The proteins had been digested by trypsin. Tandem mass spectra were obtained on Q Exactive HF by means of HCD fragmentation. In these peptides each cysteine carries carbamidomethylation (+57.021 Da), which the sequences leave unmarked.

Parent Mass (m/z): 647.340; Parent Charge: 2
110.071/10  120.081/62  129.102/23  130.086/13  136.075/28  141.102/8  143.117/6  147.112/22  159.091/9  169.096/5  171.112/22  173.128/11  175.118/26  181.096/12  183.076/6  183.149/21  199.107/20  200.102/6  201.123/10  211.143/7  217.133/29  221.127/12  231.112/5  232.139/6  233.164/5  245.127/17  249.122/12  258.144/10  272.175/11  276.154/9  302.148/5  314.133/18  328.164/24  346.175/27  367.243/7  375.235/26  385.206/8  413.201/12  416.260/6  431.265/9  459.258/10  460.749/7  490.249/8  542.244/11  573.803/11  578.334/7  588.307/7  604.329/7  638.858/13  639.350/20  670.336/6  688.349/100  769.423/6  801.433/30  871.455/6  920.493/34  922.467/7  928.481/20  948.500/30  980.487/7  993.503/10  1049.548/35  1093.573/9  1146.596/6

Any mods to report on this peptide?
No reportable modification.

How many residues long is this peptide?
Residues: 11.

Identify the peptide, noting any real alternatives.
FPTFLPTDVEK
Certainty: 0.99

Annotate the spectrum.
* 147.112 = y1
* 276.154 = y2
* 490.249 = y4
* 688.349 = y6
* 801.433 = y7
* 948.500 = y8
* 1049.548 = y9
* 1146.596 = y10
* 573.803 = y10^2+
* 245.127 = b2
* 346.175 = b3
* 129.102 = y1-H2O
* 130.086 = y1-NH3
* 258.144 = y2-H2O
* 670.336 = y6-H2O
* 328.164 = b3-H2O
* 217.133 = a2
* 171.112 = int. PT-CO
* 181.096 = int. PT-H2O
* 183.149 = int. LP-CO
* 199.107 = int. PT
* 211.143 = int. LP
* 221.127 = int. TF-CO
* 231.112 = int. TF-H2O
* 249.122 = int. TF
* 314.133 = int. PTD
* 413.201 = int. PTDV
* 459.258 = int. PTFL
* 542.244 = int. PTDVE
* 120.081 = Imm-F

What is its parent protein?
F16A14.4 (Q9LMH4, Arabidopsis thaliana), residues 340 to 350; it is shared, with other genes numbering 2.

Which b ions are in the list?
b2 and b3.

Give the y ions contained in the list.
y1, y2, y4, y6, y7, y8, y9 and y10.